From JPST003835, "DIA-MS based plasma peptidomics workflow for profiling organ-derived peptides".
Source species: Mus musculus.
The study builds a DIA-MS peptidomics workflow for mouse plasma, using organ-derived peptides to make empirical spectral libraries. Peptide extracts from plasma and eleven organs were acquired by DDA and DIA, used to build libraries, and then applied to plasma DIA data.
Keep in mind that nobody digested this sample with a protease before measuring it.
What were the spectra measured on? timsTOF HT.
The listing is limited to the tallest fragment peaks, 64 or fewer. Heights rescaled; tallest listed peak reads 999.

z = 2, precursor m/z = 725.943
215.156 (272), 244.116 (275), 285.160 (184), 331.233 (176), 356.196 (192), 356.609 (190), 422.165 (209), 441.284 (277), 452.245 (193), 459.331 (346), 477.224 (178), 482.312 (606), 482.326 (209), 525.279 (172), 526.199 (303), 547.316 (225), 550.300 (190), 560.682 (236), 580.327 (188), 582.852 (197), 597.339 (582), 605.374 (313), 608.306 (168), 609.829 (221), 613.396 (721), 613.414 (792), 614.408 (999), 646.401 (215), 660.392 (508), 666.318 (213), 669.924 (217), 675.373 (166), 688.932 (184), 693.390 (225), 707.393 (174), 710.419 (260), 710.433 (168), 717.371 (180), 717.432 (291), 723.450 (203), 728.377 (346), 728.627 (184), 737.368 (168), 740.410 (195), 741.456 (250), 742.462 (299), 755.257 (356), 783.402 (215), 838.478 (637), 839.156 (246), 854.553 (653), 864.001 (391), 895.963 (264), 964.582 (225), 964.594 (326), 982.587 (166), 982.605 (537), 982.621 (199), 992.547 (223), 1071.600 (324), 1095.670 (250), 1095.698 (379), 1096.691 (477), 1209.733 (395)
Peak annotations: [(331.23, "y3+"), (459.33, "y4+"), (613.40, "y6+"), (741.46, "y7+"), (854.55, "y8+"), (982.61, "y9+"), (1095.70, "y10+"), (1209.73, "y11+"), (605.37, "y11++"), (356.20, "b3+"), (597.34, "b5+"), (710.42, "b6+"), (838.48, "b7+"), (992.55, "b9+"), (660.39, "b12++"), (452.25, "b4-NH3+"), (693.39, "b6-NH3+"), (717.43, "precursor-NH3++"), (482.31, "int PGKAK")]
Sequences that fit:
1) LQNLQLQPGKAKL: confident
Modifications: none
Theoretical neutral mass: 1449.8667 Da
Intensity explained: 39%
Bonds covered: 9 of 12